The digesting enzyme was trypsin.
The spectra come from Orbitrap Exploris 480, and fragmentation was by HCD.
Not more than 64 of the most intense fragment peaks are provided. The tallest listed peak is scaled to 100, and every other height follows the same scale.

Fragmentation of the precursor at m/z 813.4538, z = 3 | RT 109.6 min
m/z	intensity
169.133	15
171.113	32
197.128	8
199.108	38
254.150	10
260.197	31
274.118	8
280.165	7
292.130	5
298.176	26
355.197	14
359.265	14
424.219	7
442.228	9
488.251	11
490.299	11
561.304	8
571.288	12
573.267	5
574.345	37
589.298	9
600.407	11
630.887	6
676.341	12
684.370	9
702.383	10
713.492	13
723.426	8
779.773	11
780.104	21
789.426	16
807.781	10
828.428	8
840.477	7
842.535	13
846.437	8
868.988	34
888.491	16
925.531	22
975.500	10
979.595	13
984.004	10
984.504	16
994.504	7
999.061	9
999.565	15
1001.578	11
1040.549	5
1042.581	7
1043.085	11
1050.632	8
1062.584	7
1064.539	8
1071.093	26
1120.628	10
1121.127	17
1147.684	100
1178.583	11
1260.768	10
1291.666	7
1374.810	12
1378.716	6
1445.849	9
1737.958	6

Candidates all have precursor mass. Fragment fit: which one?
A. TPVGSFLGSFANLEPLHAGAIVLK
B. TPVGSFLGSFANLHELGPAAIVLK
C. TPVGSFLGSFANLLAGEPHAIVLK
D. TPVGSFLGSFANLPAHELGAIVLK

D, TPVGSFLGSFANLPAHELGAIVLK.

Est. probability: 98%
Fragment matches: 169.13 int(PV-28), 171.11 a2, 197.13 int(PV), 199.11 b2, 254.15 int(PVG), 260.20 y2, 274.12 int(GSF-18), 280.17 b3-18, 292.13 int(GSF), 298.18 b3, 355.20 b4, 359.27 y3, 424.22 b5-18, 442.23 b5, 488.25 int(PVGSF), 490.30 y9^2, 561.30 a6, 571.29 b6-18, 574.35 y11^2, 589.30 b6, 600.41 y6, 630.89 y12^2, 684.37 b7-18, 702.38 b7, 713.49 y7, 723.43 y14^2, 779.77 y23^3, 780.10 y23^3 M+1, 807.78 precursor-17^3, 828.43 b9-18, 840.48 y16^2, 842.54 y8, 846.44 b9, 868.99 y17^2, 925.53 y18^2, 975.50 b10-18, 979.60 y9, 984.00 b20^2, 984.50 b20^2 M+1, 999.06 y19^2, 999.57 y19^2 M+1, 1040.55 b21^2, 1042.58 y20^2, 1043.09 y20^2 M+1, 1050.63 y10, 1062.58 y21-17^2, 1064.54 b11, 1071.09 y21^2, 1120.63 y22^2, 1121.13 y22^2 M+1, 1147.68 y11, 1178.58 b12, 1260.77 y12, 1291.67 b13, 1374.81 y13, 1445.85 y14